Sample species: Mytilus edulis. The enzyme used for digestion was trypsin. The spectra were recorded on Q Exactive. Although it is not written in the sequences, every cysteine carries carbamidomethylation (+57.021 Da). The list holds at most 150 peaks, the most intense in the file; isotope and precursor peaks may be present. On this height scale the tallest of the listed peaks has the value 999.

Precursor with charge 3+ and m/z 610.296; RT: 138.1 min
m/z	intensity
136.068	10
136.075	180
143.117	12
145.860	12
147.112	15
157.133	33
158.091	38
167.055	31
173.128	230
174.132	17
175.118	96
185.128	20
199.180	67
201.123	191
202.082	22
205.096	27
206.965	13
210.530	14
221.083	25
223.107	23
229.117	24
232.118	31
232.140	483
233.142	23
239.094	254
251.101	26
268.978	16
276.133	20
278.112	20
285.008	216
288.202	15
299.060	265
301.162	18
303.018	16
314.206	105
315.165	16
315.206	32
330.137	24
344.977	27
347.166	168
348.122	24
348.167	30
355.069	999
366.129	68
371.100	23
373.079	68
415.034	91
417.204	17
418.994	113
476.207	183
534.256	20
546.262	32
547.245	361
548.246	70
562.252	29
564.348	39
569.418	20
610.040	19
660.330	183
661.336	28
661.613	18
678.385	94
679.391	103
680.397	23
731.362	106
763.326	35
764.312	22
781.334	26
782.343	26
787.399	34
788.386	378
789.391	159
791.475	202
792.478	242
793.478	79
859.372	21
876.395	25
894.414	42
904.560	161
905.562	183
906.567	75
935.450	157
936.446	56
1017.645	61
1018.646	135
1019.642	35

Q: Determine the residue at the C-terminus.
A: Arginine, written R.

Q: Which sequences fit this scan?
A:
* YSDLTSNLFGALAEN(deam)GR (prob. 0.99)

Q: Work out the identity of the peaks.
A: imm Y (136.08), y1-NH3 (158.09), y1 (175.12), a2 (223.11), y2 (232.14), y2 iso1 (233.14), b2 (251.10), int(FGA) (276.13), int(SNL) (315.17), y3-NH3 (330.14), y3 (347.17), y3 iso1 (348.17), b3 (366.13), y4 (476.21), y5 (547.25), y5 iso1 (548.25), b5-H2O (562.25), y6 (660.33), y6 iso1 (661.34), y7 (731.36), b7-H2O (763.33), b7-NH3 (764.31), b7 (781.33), b7 iso1 (782.34), y8 (788.39), y8 iso1 (789.39), b8 (894.41), y9 (935.45), y9 iso1 (936.45)

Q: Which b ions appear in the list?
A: b2, b3, b7 and b8.

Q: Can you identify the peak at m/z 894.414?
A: The peak at m/z 894.414 is b8: the first 8 residues (YSDLTSNL), charge 1+.

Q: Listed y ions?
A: y1, y2, y3, y4, y5, y6, y7, y8 and y9.